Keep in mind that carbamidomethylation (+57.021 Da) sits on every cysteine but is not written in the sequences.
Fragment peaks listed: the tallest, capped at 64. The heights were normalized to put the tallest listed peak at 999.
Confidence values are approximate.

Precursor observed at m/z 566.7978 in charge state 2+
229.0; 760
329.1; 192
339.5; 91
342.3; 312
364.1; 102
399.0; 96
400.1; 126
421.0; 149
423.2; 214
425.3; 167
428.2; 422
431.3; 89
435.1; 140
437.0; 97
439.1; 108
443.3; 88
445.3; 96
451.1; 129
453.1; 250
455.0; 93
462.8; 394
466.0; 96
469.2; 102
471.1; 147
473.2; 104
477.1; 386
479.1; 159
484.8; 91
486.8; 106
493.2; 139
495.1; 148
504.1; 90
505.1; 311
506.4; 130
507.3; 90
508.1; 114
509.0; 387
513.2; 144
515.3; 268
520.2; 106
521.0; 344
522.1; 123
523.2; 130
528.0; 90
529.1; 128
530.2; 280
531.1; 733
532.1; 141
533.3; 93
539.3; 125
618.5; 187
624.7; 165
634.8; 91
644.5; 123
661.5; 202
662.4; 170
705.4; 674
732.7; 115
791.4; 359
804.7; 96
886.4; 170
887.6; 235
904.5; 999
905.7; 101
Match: DVNVSFELPL - 99%
Mods: none
Formula: C52H81N11O17
Precursor error: -0.1 ppm
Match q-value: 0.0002
Protein's organism: Schizosaccharomyces pombe
Stretches of unproven order: D1-N3, F6-E7, P9-L10
Interpreted peaks:
229.0; 760 <y2>
329.1; 192 <b3>
339.5; 91 <?>
342.3; 312 <y3>
364.1; 102 <?>
399.0; 96 <?>
400.1; 126 <?>
421.0; 149 <?>
423.2; 214 <?>
425.3; 167 <?>
428.2; 422 <b4>
431.3; 89 <?>
435.1; 140 <?>
437.0; 97 <?>
439.1; 108 <?>
443.3; 88 <?>
445.3; 96 <?>
451.1; 129 <?>
453.1; 250 <?>
455.0; 93 <?>
462.8; 394 <?>
466.0; 96 <?>
469.2; 102 <?>
471.1; 147 <?>
473.2; 104 <?>
477.1; 386 <?>
479.1; 159 <?>
484.8; 91 <?>
486.8; 106 <?>
493.2; 139 <?>
495.1; 148 <?>
504.1; 90 <?>
505.1; 311 <?>
506.4; 130 <?>
507.3; 90 <?>
508.1; 114 <?>
509.0; 387 <?>
513.2; 144 <?>
515.3; 268 <b5>
520.2; 106 <?>
521.0; 344 <?>
522.1; 123 <?>
523.2; 130 <?>
528.0; 90 <?>
529.1; 128 <?>
530.2; 280 <?>
531.1; 733 <?>
532.1; 141 <?>
533.3; 93 <?>
539.3; 125 <?>
618.5; 187 <?>
624.7; 165 <?>
634.8; 91 <?>
644.5; 123 <?>
661.5; 202 <?>
662.4; 170 <?>
705.4; 674 <y6>
732.7; 115 <?>
791.4; 359 <b7>
804.7; 96 <?>
886.4; 170 <b8-18>
887.6; 235 <?>
904.5; 999 <b8>
905.7; 101 <b8 M+1>

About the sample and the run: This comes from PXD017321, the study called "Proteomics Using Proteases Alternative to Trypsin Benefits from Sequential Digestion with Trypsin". Sample: Schizosaccharomyces pombe OY26. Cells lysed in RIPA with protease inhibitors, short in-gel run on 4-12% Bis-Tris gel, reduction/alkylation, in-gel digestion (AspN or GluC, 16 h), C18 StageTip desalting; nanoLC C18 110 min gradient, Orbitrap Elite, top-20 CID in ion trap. Experimental condition: strain: oy26; material: whole cell lysate; extract: in-gel digest with AspN. Digestion enzyme: Asp-N. Which instrument and fragmentation? LTQ Orbitrap Elite and CID. Fragment m/z values are accurate only to about 0.5.